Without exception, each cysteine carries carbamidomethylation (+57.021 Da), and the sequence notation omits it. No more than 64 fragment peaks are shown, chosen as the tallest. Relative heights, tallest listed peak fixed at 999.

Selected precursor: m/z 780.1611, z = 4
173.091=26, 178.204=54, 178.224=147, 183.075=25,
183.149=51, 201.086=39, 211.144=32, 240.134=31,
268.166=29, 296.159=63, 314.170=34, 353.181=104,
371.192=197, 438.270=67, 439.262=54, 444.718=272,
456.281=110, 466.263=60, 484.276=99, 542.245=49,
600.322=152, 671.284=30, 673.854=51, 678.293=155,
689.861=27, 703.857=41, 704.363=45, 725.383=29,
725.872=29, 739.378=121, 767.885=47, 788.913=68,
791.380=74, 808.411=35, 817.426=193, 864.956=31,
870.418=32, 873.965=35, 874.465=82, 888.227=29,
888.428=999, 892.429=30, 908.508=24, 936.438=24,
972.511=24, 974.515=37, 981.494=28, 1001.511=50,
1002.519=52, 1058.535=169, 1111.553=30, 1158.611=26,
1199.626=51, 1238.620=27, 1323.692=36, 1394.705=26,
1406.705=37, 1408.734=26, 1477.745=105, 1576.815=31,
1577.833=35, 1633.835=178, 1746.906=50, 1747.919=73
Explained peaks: 678.293 y6, 791.380 y7, 888.428 y8, 444.718 y8^2, 1001.511 y9, 1058.535 y10, 201.086 b2, 314.170 b3, 371.192 b4, 484.276 b5, 870.418 y8-18, 183.075 b2-18, 296.159 b3-18, 353.181 b4-18, 466.263 b5-18, 1576.815 b15-17, 788.913 b15-17^2, 1477.745 b30-17^2, 173.091 a2, 456.281 a5, 183.149 int(IP-28), 211.144 int(IP), 240.134 int(PAA), 268.166 int(GIP), 542.245 int(PLSED), 671.284 int(PLSEDE), 1002.519 y9 13C
Assignment: EALGIPAAASFK(gg)HVSPAGAAVGIPLSEDEAK, 90%
Calculated monoisotopic mass: 3116.6142 Da; Mass error: +0.3 ppm; Bond coverage: 9 of 30; Protein: Bifunctional purine biosynthesis protein ATIC (ATIC, P31939); Residues: 255-285; Organism: Homo sapiens; Precursor neutral mass: 3116.615 Da

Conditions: Sample organism: Homo sapiens. The sample: strain: HEK293T; material: cells; genotype: mysterin RING finger and ATPase mutant (H4014N/K2426A/K2775A) overexpression; extract: K-ε-GG ubiquitin remnant peptide enrichment. Digestion was done with trypsin. Instrument = Orbitrap Fusion Lumos; fragmentation = HCD.